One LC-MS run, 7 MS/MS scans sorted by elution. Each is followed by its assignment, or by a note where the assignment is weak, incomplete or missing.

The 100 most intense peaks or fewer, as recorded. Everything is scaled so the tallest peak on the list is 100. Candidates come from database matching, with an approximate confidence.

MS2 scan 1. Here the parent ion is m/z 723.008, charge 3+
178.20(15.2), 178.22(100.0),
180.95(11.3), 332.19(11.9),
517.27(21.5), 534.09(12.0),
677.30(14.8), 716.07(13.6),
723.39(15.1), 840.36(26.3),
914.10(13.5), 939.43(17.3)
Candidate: QSIK[+114.0429]QQGASGEVYC[+57.0215]PSGEK - 0.60
Peaks accounted for: y5 at 517.27; y6 at 677.30; y7 at 840.36; y8 at 939.43

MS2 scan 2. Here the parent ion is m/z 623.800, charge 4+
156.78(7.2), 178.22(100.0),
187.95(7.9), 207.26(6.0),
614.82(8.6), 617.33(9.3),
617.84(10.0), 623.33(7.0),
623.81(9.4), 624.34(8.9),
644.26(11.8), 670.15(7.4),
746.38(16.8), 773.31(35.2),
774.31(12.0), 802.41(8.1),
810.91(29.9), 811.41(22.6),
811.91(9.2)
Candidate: RGEGEDEVEEESTALQKTDK[+114.0429]K - 0.45; alternatively RGEGEDEVEEESTALQK[+114.0429]TDKK - 0.40
The peaks do not settle the modification site.
Peaks accounted for (top candidate): y10 2+ at 617.33; y12 2+ at 746.38; y13 2+ at 810.91; b6 at 644.26; b7 at 773.31; y13-NH3 2+ at 802.41; b7 iso1 at 774.31; y13 2+ iso1 at 811.41; y13 2+ iso2 at 811.91

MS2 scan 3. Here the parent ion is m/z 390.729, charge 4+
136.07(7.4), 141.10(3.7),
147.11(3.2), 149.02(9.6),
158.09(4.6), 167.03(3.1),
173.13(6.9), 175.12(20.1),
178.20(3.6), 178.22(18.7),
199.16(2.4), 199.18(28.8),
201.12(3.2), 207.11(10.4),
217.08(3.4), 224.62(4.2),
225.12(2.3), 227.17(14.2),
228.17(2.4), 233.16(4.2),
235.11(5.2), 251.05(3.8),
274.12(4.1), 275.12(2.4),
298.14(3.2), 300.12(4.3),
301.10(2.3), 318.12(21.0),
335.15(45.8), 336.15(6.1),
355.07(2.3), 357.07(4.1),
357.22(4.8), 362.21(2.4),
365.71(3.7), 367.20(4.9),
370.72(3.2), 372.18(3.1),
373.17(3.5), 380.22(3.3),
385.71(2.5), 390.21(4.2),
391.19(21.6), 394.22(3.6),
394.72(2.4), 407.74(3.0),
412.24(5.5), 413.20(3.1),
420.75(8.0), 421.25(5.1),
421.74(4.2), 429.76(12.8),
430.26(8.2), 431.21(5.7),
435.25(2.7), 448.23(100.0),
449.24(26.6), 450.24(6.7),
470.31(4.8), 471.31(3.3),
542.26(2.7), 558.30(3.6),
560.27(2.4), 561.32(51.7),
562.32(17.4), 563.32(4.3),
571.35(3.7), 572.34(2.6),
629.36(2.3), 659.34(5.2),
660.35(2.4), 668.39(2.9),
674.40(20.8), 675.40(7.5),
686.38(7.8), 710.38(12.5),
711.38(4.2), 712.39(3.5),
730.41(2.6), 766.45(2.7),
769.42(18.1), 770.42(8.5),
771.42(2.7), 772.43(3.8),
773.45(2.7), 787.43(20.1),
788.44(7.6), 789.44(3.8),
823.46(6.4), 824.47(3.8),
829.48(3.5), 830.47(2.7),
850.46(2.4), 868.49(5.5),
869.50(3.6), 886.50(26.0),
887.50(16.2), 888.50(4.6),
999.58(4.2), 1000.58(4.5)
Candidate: KVK[+114.0429]TDTVLILC[+57.0215]R - 0.95; alternatively K[+114.0429]VKTDTVLILC[+57.0215]R - 0.05
The peaks do not settle the modification site.
Peaks accounted for (top candidate): y1 at 175.12; y2 at 335.15; y3 at 448.23; y3 2+ at 224.62; y4 at 561.32; y5 at 674.40; b2 at 228.17; b3 at 470.31; b4 at 571.35; b5 at 686.38; b6 at 787.43; b6 2+ at 394.22; b7 at 886.50; b8 at 999.58; y1-NH3 at 158.09; y2-NH3 at 318.12; y3-NH3 at 431.21; b6-H2O at 769.42; b7-H2O at 868.49; internal TV-CO at 173.13; internal LI-CO at 199.18; internal TV at 201.12; internal TD at 217.08; internal LI at 227.17; internal LC[+57.0215] at 274.12; internal K[+114.0429]TDT at 560.27; y2 iso1 at 336.15; b6 2+ iso1 at 394.72; y3 iso1 at 449.24; y3 iso2 at 450.24; y4 iso1 at 562.32; y4 iso2 at 563.32; y5 iso1 at 675.40; b6-H2O iso1 at 770.42; b6-H2O iso2 at 771.42; b6 iso1 at 788.44; b6 iso2 at 789.44; b7-H2O iso1 at 869.50; b7 iso1 at 887.50; b7 iso2 at 888.50; b8 iso1 at 1000.58

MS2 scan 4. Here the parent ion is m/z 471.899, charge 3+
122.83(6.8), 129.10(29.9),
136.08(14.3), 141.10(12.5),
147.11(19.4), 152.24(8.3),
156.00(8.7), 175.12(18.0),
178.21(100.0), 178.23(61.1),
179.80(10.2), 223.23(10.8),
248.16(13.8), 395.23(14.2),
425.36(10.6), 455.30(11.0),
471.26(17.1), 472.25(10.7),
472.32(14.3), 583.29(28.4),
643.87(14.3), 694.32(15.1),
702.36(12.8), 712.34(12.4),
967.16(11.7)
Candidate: APK[+114.0429]SGFEGMFTK - 0.90
Peaks accounted for: y1 at 147.11; y2 at 248.16; y3 at 395.23; y5 at 583.29; y6 at 712.34; b6 at 702.36; y1-H2O at 129.10; y6-H2O at 694.32; a2 at 141.10

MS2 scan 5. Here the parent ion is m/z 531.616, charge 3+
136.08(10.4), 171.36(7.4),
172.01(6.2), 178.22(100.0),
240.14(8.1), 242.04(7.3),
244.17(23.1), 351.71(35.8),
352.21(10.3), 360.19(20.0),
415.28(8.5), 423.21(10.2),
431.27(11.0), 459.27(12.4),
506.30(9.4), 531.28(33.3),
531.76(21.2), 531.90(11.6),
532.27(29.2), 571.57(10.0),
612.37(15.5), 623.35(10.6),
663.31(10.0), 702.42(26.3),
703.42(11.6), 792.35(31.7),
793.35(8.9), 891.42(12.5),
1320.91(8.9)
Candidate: K[+114.0429]YQEEVPVYVPK - 0.90
Peaks accounted for: y2 at 244.17; y4 at 506.30; y6 at 702.42; y6 2+ at 351.71; b4 at 663.31; b5 at 792.35; b6 at 891.42; internal PVY at 360.19; immonium Y at 136.08; y6 2+ iso1 at 352.21; y6 iso1 at 703.42

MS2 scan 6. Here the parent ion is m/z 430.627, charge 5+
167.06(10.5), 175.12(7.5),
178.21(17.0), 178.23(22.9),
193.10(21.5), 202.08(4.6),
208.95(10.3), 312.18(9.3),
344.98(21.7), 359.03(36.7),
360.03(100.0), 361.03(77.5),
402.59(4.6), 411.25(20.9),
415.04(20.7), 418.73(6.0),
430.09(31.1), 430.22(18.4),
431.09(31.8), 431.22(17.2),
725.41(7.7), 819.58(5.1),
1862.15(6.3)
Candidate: IGYSFK[+114.0429]KDEIENSIVHR - 0.45; alternatively IGYSFKK[+114.0429]DEIENSIVHR - 0.45
The peaks do not settle the modification site.
Peaks accounted for (top candidate): y1 at 175.12; y2 at 312.18; y3 at 411.25; y6 at 725.41; y7-H2O 2+ at 418.73

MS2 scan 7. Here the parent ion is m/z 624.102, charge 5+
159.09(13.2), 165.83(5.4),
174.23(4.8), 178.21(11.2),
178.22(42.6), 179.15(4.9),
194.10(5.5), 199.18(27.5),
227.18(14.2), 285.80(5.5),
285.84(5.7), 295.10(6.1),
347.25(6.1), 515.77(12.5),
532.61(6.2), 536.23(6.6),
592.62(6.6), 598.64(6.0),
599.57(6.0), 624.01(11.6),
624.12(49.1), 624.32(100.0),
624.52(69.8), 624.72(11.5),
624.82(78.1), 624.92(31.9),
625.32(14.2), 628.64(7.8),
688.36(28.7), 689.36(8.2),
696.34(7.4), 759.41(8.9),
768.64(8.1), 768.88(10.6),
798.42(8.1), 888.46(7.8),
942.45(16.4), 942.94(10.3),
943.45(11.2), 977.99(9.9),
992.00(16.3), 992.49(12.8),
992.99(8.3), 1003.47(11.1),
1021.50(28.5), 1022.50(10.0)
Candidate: [+42.0106]-SKEERPGREEILEC[+57.0215]QVMWEPDSKK[+114.0429] - 0.55; alternatively [+42.0106]-SKEERPGREEILEC[+57.0215]QVMWEPDSK[+114.0429]K - 0.35
The peaks do not settle the modification site.
Peaks accounted for (top candidate): y5 at 688.36; y7 at 1003.47; b3 2+ at 194.10; b13 2+ at 798.42; b13 3+ at 532.61; b15 2+ at 942.45; b15 3+ at 628.64; b16 2+ at 992.00; immonium W at 159.09; y5 iso1 at 689.36

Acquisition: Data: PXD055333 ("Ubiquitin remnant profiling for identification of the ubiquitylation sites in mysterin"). The biological material was derived from Homo sapiens. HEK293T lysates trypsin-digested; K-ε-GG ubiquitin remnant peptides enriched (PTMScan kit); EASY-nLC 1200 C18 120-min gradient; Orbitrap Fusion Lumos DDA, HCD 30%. Recorded for this sample: strain: HEK293T; material: cells; extract: K-ε-GG ubiquitin remnant peptide enrichment. For digestion, trypsin was used. Spectra were acquired by HCD fragmentation; the instrument was Orbitrap Fusion Lumos.